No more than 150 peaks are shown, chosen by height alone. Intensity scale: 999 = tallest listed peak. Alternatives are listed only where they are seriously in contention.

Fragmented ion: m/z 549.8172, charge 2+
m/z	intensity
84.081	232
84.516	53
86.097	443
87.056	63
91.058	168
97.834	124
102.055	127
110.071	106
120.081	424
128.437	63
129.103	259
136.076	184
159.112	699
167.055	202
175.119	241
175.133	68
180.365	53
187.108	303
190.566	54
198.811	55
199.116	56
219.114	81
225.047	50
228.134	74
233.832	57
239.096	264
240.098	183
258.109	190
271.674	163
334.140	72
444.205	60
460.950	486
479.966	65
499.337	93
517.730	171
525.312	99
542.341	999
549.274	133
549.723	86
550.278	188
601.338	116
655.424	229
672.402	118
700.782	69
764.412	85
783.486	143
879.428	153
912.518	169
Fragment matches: 175.12 y1; 542.34 y4; 271.67 y4++; 655.42 y5; 783.49 y6; 912.52 y7; 187.11 b2; 444.21 b4; 525.31 y4-NH3; 159.11 a2; 240.10 int. EQ-H2O; 258.11 int. EQ; 86.10 immonium L/I; 102.06 immonium E
Top hit: SVEQLPK[Carbamyl]VR [strong]
Mods: carbamylation on K7
Theoretical neutral mass: 1097.6193 Da
Mass error: +0.5 ppm
Intensity explained: 47%
Bonds covered: 5 of 8
Organism: Pseudomonas aeruginosa
Measured neutral mass: 1097.620 Da
Order not shown by the fragments: S1-V2, P6-V8

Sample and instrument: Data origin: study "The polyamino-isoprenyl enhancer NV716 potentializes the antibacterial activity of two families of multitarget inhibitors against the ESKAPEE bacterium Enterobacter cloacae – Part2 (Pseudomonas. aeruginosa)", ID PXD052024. Sample source (organism): Pseudomonas aeruginosa BWHPSA046. The protease here was trypsin. Instrument of acquisition: Q Exactive Plus. Fragment m/z values are singly charged equivalents where a charge could be assigned, and as recorded otherwise.